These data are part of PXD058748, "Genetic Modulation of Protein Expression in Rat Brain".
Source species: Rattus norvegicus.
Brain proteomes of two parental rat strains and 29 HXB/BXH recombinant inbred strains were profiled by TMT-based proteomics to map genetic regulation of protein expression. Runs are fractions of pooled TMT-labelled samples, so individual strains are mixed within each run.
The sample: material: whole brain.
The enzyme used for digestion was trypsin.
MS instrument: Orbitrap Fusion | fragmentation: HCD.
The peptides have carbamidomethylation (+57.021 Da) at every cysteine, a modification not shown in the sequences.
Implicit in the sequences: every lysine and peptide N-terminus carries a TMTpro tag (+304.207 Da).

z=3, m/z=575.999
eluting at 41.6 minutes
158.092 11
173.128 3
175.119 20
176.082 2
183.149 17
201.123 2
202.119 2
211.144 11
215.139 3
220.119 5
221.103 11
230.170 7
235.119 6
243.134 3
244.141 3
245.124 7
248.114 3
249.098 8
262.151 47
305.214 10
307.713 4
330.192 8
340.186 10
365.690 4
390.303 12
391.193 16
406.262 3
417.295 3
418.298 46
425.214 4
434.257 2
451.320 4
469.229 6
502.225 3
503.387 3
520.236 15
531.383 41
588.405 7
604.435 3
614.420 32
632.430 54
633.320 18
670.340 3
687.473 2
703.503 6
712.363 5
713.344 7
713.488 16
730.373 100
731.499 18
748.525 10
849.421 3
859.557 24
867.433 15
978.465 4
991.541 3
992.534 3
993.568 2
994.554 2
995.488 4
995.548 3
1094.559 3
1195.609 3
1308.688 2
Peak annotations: 175.119 (y1 +R), 262.151 (y2 +S), 391.193 (y3 +E), 520.236 (y4 +E), 633.320 (y5 +L), 730.373 (y6 +P), 365.690 (y6^2+), 867.433 (y7 +H), 995.488 (y8 +Q), 1094.559 (y9 +V), 1195.609 (y10 +T), 1308.688 (y11 +L), 418.298 (b1 +L), 531.383 (b2 +L), 632.430 (b3 +T), 731.499 (b4 +V), 859.557 (b5 +Q), 158.092 (y1-NH3), 244.141 (y2-H2O), 245.124 (y2-NH3), 502.225 (y4-H2O), 712.363 (y6-H2O), 713.344 (y6-NH3), 849.421 (y7-H2O), 425.214 (y7-H2O^2+), 978.465 (y8-NH3), 614.420 (b3-H2O), 713.488 (b4-H2O), 390.303 (a1), 503.387 (a2), 604.435 (a3), 703.503 (a4), 173.128 (internal-TV-CO), 183.149 (internal-PL-CO), 201.123 (internal-TV), 211.144 (internal-PL), 215.139 (internal-LT), 235.119 (internal-HP), 243.134 (internal-LE), 340.186 (internal-PLE), 469.229 (internal-PLEE), 305.214 (cleaved tag)
What it could be:
#1 LLTVQHPLEESR | 99%
Modifications: only the fixed ones | Chemical formula: C70[13C]7H129N19[15N]2O23 | Matched intensity: 86% | Precursor neutral mass: 1724.975 Da